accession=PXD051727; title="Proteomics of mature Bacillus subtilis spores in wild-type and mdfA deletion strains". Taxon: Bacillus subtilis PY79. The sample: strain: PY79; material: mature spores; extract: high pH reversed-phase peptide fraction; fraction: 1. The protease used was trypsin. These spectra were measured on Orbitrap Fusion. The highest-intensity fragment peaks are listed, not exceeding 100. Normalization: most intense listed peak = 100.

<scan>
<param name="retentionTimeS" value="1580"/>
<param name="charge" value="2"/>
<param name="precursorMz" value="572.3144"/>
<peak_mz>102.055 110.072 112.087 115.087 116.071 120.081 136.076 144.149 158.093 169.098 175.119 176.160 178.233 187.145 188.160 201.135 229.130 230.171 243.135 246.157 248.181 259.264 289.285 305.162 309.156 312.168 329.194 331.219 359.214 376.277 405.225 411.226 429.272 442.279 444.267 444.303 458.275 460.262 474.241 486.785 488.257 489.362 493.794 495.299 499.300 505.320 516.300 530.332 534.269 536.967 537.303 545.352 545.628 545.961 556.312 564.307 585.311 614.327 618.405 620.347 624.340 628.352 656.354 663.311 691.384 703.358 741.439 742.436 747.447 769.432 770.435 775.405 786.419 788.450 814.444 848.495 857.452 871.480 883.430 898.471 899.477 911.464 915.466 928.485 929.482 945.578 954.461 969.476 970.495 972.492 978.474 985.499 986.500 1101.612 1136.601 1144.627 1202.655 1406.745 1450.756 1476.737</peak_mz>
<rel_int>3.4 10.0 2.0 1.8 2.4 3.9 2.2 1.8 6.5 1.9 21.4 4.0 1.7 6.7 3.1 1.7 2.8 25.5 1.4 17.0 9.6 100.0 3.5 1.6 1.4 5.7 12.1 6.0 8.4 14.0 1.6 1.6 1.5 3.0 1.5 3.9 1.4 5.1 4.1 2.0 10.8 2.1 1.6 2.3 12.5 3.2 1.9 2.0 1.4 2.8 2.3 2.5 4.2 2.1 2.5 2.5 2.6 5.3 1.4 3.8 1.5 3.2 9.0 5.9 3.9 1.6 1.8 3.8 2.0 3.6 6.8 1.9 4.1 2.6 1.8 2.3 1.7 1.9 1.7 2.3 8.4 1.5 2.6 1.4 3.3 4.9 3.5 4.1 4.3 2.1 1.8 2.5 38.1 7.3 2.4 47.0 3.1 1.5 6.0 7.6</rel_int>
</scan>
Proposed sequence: (+229.16)-EEPALEAR
Match probability: 99%
Other contenders: none
Modifications: a TMT 6/10/11-plex tag on the N-terminus; Chemical formula: C46[13C]4H83N12[15N]O17; Calculated monoisotopic mass: 1142.6134 Da; Intensity explained: 20%; Bonds covered: 6 of 7; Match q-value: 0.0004; Order not fixed by the main ion series: A4-L5
Matched peaks: y1 175.119, y2 246.157, b1 359.214, b2 488.257, b3 585.311, b5 769.432, b6 898.471, y1-NH3 158.093, y2-NH3 229.130, a1 331.219, a2 460.262, a5 741.439, immonium E 102.055, immonium R-NH3 112.087, cleaved tag 230.171